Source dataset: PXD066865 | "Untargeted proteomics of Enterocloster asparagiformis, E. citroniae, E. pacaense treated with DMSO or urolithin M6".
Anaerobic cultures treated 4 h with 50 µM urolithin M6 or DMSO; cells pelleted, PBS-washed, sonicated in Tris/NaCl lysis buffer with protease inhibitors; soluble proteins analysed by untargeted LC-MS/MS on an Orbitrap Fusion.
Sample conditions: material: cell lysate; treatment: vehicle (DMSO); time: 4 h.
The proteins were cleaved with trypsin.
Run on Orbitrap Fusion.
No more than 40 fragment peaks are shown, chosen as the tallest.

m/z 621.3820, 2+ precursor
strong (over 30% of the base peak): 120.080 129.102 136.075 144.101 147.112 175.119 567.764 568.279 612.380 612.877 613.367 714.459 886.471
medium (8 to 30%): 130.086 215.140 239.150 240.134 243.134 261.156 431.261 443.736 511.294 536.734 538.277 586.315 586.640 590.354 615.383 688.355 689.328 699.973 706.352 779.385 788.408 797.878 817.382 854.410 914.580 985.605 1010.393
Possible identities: {"QKATVVALGLNK": "high"}
Molecular formula: C55H100N16O16
Calculated mass: 1240.7503 Da
Precursor mass error: -0.7 ppm
Explained intensity: 41%
Bonds covered: 6 of 11
Source protein: Large ribosomal subunit protein uL30 (rpmD, A0ABV1DAJ1)
Species: Enterocloster hominis
Precursor neutral mass: 1240.749 Da
Order taken from the database: Q1-K2, A3-V5, A7-L8, G9-L10
Ion assignments: 129.10 y1-H2O, 612.88 prec-NH3++, 612.38 prec-H2O++, 147.11 y1, 714.46 y7, 240.13 b2-NH3, 985.61 y10, 615.38 y6, 239.15 b2-H2O, 261.16 y2, 130.09 y1-NH3, 511.29 b5-NH3, 431.26 y4